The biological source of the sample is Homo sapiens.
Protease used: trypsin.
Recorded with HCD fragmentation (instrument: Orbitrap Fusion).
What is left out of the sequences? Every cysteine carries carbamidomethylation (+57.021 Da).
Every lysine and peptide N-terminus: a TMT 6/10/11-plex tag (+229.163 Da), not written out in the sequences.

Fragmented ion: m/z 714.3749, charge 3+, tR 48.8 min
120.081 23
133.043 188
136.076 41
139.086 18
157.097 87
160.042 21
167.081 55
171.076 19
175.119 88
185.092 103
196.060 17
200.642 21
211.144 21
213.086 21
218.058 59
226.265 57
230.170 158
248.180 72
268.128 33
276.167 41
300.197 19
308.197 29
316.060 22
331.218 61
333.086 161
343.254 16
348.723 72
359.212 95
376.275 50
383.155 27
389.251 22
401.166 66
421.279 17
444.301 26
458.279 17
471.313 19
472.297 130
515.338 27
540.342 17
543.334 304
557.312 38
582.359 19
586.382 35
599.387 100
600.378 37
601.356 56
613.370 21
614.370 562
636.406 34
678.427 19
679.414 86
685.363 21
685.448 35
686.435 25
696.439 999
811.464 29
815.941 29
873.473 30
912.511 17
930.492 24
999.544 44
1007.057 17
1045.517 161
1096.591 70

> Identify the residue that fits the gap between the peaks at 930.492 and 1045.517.
The match is aspartate (D): gap 115.025, residue mass 115.027.

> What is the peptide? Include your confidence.
- ELAAVCGDPSTDPPLLTR (99%)

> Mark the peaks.
m/z 696.439: y6
m/z 614.370: b4
m/z 543.334: b3
m/z 133.043: C(cam) immonium
m/z 1045.517: b8
m/z 333.086: CGD internal
m/z 230.170: cleaved tag
m/z 472.297: b2
m/z 185.092: PS internal
m/z 599.387: y5
m/z 359.212: b1
m/z 175.119: y1
m/z 157.097: PS-28 internal
m/z 679.414: y6-17
m/z 348.723: y6^2
m/z 1096.591: y10
m/z 401.166: DPST internal
m/z 331.218: a1
m/z 218.058: CG internal
m/z 167.081: PS-18 internal
m/z 999.544: y9
m/z 276.167: y2
m/z 873.473: b6
m/z 811.464: y7
m/z 308.197: PPL internal
m/z 515.338: a3
m/z 444.301: a2
m/z 930.492: b7
m/z 389.251: y3
m/z 211.144: PL internal
m/z 213.086: DP internal
m/z 582.359: y5-17
m/z 300.197: y5^2
m/z 678.427: y6-18
m/z 912.511: y8
m/z 421.279: PPLL internal

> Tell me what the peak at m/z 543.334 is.
For m/z 543.334, the assignment is b3: the first 3 residues (ELA), charge 1+.

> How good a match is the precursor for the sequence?
Theoretical m/z 714.3752; mass error -0.4 ppm.

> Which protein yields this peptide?
5-taurinomethyluridine-[tRNA] synthase subunit GTPB3, mitochondrial (GTPBP3, Q969Y2), residues 414 to 431.